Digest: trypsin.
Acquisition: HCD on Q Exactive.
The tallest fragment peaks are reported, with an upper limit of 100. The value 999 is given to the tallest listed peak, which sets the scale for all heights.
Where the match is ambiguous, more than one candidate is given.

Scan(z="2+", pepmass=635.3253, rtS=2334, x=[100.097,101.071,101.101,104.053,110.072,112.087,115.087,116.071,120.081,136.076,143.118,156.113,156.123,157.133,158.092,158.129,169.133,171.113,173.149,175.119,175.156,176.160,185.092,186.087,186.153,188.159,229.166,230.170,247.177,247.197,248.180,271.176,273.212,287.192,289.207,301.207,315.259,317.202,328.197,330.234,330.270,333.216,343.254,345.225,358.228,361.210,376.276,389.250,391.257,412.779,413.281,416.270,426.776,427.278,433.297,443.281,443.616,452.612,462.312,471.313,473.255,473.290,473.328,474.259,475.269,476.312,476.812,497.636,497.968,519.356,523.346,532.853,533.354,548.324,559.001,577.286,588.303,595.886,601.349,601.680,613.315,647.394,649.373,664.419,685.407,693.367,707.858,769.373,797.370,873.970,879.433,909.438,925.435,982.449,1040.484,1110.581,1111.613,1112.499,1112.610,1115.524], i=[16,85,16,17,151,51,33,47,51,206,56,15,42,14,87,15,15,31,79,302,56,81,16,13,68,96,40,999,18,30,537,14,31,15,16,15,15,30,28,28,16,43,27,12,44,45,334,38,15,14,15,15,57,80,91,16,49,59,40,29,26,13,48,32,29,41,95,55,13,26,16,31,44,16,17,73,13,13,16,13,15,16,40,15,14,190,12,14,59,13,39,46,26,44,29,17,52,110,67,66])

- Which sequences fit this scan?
  [TMT6plex]-MTDGYQGIR
Probability: 98%

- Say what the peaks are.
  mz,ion
230.170,cleaved tag
175.119,y(1)
136.076,imm Y
693.367,y(6)
158.092,y(1)-17
101.071,imm Q
577.286,b(3)
797.370,b(5)
112.087,imm R-17
909.438,y(8)
361.210,b(1)
982.449,b(7)
333.216,a(1)
328.197,y(3)-17
925.435,b(6)
104.053,imm M
769.373,a(5)
271.176,y(2)-17
345.225,y(3)

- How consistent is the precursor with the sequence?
  The calculated value is m/z 635.3266, and the resulting error is -2.0 ppm.

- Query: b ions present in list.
  b1, b3, b5, b6 and b7.